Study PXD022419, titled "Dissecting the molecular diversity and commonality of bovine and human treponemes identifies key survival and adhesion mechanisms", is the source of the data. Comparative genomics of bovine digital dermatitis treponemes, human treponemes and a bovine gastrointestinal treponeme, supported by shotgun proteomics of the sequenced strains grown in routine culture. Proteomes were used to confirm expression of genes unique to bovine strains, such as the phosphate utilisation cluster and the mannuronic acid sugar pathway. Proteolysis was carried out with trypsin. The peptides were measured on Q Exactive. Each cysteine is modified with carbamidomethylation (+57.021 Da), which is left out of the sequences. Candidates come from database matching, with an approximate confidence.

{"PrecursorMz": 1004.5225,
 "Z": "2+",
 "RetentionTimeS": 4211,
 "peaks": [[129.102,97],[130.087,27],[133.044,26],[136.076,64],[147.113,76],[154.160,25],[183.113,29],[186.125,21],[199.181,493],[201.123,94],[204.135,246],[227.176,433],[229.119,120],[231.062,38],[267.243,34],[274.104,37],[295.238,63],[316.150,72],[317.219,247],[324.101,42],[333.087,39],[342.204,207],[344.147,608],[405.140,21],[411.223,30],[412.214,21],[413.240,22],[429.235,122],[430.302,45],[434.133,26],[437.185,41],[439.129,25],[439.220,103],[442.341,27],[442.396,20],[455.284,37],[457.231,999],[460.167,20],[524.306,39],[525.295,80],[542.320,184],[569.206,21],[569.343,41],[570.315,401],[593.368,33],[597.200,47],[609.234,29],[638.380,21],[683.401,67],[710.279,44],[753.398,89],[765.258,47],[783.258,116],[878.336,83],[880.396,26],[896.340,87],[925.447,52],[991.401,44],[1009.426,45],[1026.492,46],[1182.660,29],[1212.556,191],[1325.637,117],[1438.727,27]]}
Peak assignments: y1 = 147.113, y2 = 204.135, y3 = 317.219, y4 = 430.302, y5 = 593.368, y6 = 753.398, y8 = 925.447, y9 = 1026.492, y11 = 1212.556, y12 = 1325.637, y13 = 1438.727, b2 = 227.176, b3 = 342.204, b4 = 457.231, b5 = 570.315, b6 = 683.401, y1-H2O = 129.102, y1-NH3 = 130.087, y2-H2O = 186.125, b4-H2O = 439.220, a2 = 199.181, a4 = 429.235, a5 = 542.320, internal ID-CO = 201.123, internal ID = 229.119, internal DD = 231.062, internal TGD = 274.104, internal CY = 324.101, internal GDC = 333.087, internal IDD = 344.147, internal LIGE = 413.240, internal TGDC = 434.133, internal CYI = 437.185, internal DCY = 439.129, C(cam) immonium = 133.044, Y immonium = 136.076
Likeliest peptide: IIDDILIGETGDCYILGK [confident]
Monoisotopic mass: 2007.0234 Da | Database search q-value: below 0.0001 | Order not shown by the fragments: G8-E9, G11-D12